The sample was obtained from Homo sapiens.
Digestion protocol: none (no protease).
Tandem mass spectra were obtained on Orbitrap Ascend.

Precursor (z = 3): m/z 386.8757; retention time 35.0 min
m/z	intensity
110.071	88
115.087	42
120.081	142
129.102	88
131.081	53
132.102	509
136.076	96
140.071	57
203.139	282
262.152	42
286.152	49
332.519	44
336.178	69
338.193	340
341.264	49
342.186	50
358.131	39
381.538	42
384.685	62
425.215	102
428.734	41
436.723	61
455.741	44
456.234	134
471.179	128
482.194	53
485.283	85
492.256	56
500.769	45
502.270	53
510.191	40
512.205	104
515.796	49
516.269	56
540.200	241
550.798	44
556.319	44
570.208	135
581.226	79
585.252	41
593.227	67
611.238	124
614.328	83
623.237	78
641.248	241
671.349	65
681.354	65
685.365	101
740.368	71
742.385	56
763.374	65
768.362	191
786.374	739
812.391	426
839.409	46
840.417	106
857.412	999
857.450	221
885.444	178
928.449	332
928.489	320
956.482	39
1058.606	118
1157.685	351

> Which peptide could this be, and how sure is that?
{"REKAEGDVAAL": "99%"}

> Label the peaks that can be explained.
{"132.102": "y1", "203.139": "y2", "286.152": "b2", "485.283": "b4", "614.328": "b5", "671.349": "b6", "336.178": "b6^2", "786.374": "b7", "885.444": "b8", "956.482": "b9", "768.362": "b7-H2O", "384.685": "b7-H2O^2", "857.450": "a8", "928.489": "a9"}

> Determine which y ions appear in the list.
y1 and y2.

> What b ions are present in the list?
b2, b4, b5, b6, b7, b8 and b9.

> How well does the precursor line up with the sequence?
Error +1.1 ppm vs. calculated m/z 386.8753.

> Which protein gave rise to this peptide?
Tropomyosin alpha-4 chain (TPM4, P67936), residues 42 to 52.